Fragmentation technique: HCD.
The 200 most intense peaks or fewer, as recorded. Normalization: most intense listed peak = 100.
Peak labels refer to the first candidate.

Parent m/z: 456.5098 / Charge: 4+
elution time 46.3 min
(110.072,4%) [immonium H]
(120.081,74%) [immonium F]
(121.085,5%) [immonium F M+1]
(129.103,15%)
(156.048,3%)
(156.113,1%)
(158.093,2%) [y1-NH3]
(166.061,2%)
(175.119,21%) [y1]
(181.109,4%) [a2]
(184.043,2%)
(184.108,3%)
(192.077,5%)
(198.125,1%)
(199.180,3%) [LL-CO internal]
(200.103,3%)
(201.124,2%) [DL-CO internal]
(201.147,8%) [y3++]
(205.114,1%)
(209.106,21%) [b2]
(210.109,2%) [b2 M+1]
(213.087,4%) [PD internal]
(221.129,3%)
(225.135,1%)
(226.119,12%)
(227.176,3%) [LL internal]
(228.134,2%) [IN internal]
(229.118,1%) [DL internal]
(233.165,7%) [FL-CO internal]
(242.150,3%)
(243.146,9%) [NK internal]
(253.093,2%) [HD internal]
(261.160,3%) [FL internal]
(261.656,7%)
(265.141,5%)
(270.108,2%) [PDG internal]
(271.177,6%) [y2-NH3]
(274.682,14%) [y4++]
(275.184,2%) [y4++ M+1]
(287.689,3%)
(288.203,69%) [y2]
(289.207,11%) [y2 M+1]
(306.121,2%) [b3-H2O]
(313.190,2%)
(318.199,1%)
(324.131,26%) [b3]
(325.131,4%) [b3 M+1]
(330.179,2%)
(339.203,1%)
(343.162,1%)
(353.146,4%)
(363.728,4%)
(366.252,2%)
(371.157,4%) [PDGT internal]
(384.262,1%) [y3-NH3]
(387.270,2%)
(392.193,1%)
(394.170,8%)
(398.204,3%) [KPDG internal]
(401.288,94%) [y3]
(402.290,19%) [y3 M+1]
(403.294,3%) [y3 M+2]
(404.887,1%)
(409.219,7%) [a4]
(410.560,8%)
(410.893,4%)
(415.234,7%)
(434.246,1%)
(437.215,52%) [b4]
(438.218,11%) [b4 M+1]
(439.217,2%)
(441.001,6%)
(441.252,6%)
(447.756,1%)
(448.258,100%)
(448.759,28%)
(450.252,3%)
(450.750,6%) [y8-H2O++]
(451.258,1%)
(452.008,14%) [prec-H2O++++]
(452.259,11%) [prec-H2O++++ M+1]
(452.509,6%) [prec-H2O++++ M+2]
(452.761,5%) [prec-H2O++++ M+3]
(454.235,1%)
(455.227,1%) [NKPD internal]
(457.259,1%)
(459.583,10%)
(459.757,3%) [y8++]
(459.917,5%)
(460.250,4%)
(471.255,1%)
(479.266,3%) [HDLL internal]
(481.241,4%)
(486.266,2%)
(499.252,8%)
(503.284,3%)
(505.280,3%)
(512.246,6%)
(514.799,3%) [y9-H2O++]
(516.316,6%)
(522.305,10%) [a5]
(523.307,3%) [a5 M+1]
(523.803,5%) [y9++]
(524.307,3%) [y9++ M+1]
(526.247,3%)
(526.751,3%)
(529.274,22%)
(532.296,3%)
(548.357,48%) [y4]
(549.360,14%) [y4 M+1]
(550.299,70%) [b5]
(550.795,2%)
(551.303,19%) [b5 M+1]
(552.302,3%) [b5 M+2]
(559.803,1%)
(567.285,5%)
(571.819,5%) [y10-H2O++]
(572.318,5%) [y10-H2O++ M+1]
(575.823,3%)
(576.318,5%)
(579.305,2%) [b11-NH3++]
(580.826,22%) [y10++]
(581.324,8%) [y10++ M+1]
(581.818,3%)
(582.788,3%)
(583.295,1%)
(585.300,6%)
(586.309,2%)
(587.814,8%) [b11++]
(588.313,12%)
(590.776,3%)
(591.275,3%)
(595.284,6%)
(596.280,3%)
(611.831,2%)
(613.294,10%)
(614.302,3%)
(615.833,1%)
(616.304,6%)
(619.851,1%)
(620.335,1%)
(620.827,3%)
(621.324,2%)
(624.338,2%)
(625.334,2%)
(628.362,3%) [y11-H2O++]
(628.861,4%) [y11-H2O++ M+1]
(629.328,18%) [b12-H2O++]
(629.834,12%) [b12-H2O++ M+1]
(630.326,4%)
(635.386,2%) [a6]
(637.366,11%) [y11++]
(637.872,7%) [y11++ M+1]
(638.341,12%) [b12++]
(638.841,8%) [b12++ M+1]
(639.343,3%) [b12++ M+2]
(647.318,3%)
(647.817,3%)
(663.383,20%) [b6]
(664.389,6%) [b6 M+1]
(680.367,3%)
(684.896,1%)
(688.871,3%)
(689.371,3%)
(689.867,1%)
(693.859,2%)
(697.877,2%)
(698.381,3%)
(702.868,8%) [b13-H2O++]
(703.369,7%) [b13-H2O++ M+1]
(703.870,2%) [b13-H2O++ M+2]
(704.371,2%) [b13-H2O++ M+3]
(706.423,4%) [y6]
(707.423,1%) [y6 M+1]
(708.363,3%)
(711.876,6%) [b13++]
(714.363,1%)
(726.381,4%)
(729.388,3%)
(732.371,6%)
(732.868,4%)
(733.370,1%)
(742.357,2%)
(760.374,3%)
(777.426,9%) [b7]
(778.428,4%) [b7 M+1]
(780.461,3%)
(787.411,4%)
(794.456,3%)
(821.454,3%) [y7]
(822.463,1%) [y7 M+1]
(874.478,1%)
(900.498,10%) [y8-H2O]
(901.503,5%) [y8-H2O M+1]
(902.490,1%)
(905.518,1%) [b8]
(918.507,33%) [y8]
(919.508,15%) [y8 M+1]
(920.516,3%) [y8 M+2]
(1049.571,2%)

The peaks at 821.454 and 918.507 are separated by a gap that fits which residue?
Gap: 97.053 | Match: proline (P) | Residue mass: 97.053

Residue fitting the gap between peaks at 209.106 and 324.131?
Observed 115.025, residue mass 115.027, matched to aspartate (D).

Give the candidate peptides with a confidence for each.
1. AHDLLINKPDGTFLLR 99%

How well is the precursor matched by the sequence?
Against the calculated m/z of 456.5098, the error is 0.0 ppm.

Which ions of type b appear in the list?
b2, b3, b4, b5, b6, b7, b8, b11, b12 and b13.

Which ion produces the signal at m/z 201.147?
m/z 201.147 is due to y3++, that is, the last 3 residues (LLR), charge 2+.